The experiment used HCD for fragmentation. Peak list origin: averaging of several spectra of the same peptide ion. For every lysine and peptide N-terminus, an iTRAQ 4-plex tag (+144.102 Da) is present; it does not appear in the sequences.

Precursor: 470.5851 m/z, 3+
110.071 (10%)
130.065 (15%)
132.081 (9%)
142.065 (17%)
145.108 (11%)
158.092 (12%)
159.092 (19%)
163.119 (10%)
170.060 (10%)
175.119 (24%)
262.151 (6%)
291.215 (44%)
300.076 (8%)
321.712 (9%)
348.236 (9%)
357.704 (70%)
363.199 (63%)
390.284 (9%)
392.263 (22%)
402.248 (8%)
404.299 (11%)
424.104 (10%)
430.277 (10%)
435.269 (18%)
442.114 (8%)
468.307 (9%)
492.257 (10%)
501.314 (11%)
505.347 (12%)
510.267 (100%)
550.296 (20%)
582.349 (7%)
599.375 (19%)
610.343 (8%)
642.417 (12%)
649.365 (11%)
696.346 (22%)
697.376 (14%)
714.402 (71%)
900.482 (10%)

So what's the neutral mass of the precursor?
1408.733 Da, the result of (m/z minus 1.00728) times 3.

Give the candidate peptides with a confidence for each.
#1 RLAGGDWFTSR (confidence 99%)

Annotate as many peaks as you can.
145.108 = cleaved tag, 158.092 = y1-NH3, 159.092 = Imm-W, 175.119 = y1, 262.151 = y2, 357.704 = b6 2+, 363.199 = y3, 468.307 = b3-NH3, 492.257 = y4-H2O, 510.267 = y4, 582.349 = b5-NH3, 599.375 = b5, 696.346 = y5, 697.376 = b6-NH3, 714.402 = b6, 900.482 = b7

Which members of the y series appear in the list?
y1, y2, y3, y4 and y5.

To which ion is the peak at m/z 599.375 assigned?
Peak m/z 599.375 -> b5: the first 5 residues (RLAGG), charge 1+.

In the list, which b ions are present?
b5, b6 and b7.